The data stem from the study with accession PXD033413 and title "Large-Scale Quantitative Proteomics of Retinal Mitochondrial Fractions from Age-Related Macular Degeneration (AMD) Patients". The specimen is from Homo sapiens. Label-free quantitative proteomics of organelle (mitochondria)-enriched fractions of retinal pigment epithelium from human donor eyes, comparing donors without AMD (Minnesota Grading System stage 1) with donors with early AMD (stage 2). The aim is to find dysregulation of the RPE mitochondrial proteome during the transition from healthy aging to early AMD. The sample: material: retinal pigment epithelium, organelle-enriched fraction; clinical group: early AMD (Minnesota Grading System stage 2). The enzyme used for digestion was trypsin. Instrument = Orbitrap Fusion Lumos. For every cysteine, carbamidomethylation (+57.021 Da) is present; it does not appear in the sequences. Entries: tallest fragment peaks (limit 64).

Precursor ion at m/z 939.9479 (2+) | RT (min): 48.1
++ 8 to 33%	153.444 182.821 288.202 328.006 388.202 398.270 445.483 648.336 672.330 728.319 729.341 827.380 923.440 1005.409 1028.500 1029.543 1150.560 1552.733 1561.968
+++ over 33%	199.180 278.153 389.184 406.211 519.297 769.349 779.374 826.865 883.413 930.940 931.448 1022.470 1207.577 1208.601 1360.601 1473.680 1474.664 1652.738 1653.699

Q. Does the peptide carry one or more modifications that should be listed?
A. No modification to report.

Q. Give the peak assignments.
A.
- 199.180: a2
- 278.153: y2
- 388.202: y3-H2O
- 389.184: y3-NH3
- 406.211: y3
- 519.297: y4
- 648.336: y5
- 672.330: b6
- 729.341: b7
- 769.349: y13^2
- 779.374: y6
- 826.865: y14^2
- 883.413: y15^2
- 930.940: p-H2O^2
- 931.448: p-NH3^2
- 1022.470: y8
- 1150.560: y9
- 1207.577: y10
- 1360.601: b12
- 1473.680: b13
- 1652.738: y14

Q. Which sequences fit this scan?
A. {"ILDSNEGKNEMEIQMK": "almost certain"}

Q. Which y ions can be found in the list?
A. y2, y3, y4, y5, y6, y8, y9, y10, y13, y14 and y15.

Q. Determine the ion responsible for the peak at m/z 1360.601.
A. The signal at m/z 1360.601 is annotated b12: the first 12 residues (ILDSNEGKNEME), charge 1+.

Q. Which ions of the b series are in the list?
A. b6, b7, b12 and b13.